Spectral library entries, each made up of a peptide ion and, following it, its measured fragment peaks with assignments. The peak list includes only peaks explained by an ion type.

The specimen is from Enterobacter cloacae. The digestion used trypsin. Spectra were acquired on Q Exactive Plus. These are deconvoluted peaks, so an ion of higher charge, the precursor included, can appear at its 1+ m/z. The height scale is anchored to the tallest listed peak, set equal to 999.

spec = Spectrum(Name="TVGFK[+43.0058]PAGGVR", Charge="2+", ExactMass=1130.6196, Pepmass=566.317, ms2={120.0814: (44, "F immonium"), 173.1294: (527, "a2"), 175.1199: (49, "y1"), 177.1031: (45, "int. GF-CO"), 201.1244: (159, "b2"), 205.0982: (34, "int. GF"), 240.1354: (12, "b3-H2O"), 258.1460: (94, "b3"), 319.1788: (13, "int. FK[+43.0058]"), 376.2000: (63, "int. GFK[+43.0058]"), 377.2209: (46, "a4"), 382.2086: (11, "int. PAGGV"), 388.2320: (24, "y4"), 405.2165: (15, "b4"), 459.2717: (23, "y5"), 539.2958: (31, "y6-NH3"), 556.3232: (999, "y6"), 710.3974: (74, "y7-NH3"), 727.4264: (140, "y7"), 857.4647: (15, "y8-NH3"), 874.4911: (28, "y8"), 914.4890: (168, "y9-NH3"), 931.5147: (301, "y9")})
Estimated probability: 90%